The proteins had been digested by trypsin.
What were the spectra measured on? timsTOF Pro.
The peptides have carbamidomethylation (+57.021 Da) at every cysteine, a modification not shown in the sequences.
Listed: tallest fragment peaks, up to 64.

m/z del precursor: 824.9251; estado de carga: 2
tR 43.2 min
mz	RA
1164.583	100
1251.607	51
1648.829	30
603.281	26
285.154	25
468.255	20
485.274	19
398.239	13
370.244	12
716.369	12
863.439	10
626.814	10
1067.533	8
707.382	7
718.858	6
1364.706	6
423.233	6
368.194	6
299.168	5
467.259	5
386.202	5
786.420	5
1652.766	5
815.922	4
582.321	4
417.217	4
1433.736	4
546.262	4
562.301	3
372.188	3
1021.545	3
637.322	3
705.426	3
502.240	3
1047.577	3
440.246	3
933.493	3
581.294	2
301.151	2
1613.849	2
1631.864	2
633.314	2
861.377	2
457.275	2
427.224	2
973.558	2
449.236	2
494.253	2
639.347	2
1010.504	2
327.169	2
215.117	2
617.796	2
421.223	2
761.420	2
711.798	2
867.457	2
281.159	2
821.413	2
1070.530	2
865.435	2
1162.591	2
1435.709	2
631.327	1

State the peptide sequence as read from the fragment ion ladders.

Precursor m/z 824.9251 at 2+ works out to 1647.836 Da neutral mass.

The y ladder begins at 19.018 (water plus a proton) and is read from the C-terminus:
y ion 417.217: +398.199 = a stretch that the mass alone does not identify
y ion 546.262: +129.045 = E
y ion 603.281: +57.019 = G
y ion 716.369: +113.088 = L/I
y ion 863.439: +147.070 = F
y ion 1010.504: +147.065 = F
y ion 1067.533: +57.029 = G
y ion 1164.583: +97.050 = P
y ion 1251.607: +87.024 = S
y ion 1364.706: +113.099 = L/I
MH+ exceeds the last y ion by 284.14, corresponding to a gap consistent with F + H

b series, N-terminal residue first, counted from a proton (1.007):
b ion 285.154: +284.147 = a gap consistent with F + H, or Q + R
b ion 398.239: +113.085 = L/I
b ion 485.274: +87.035 = S
b ion 582.321: +97.047 = P
b ion 639.347: +57.026 = G
b ion 786.420: +147.073 = F
b ion 933.493: +147.073 = F

What the steps support is (284.147 Da)LSPGFFLGE(398.199 Da); they leave the rest open. L stands for leucine or isoleucine, which have the same mass.

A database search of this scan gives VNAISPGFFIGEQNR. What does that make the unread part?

Gap 284.147 -> VNA (284.148)
Gap 398.199 -> QNR (398.203)
Its calculated mass is 1647.837 Da, and the precursor gives 1647.836.

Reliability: near certain
Ion assignments:
b3 285.15
a4 370.24
internal NAIS 386.20
b4 398.24
y3 417.22
a5 457.28
b5-H2O 467.26
b5 485.27
y4 546.26
internal PGFFI 562.30
b6 582.32
y5 603.28
y11-NH3 2+ 617.80
b7 639.35
y6 716.37
b8 786.42
p-H2O 2+ 815.92
y7 863.44
b9 933.49
y8 1010.50
y9 1067.53
y10 1164.58
y11 1251.61
y12 1364.71
y13 1435.71